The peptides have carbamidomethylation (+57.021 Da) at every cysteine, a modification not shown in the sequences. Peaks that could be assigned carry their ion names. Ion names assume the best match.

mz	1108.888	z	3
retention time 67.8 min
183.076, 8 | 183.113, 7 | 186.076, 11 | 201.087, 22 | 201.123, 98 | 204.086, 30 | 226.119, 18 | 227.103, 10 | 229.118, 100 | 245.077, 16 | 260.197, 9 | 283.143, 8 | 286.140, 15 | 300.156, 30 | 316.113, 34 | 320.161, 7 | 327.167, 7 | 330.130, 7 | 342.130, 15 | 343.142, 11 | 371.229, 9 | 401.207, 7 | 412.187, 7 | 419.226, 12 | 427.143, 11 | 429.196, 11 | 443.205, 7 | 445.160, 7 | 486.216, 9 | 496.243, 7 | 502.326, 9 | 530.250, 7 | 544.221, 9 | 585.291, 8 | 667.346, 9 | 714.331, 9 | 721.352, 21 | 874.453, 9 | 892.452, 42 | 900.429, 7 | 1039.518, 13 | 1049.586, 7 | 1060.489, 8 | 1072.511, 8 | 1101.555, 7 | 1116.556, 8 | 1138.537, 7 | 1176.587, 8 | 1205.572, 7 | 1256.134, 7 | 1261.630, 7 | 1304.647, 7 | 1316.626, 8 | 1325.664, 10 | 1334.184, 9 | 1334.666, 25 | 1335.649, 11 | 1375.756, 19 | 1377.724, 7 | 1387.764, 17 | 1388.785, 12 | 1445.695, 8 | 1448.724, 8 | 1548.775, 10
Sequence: none found
Precursor neutral mass: 3323.642 Da

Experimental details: The protein sample was treated with trypsin for digestion. Spectra were recorded on Q Exactive using HCD fragmentation.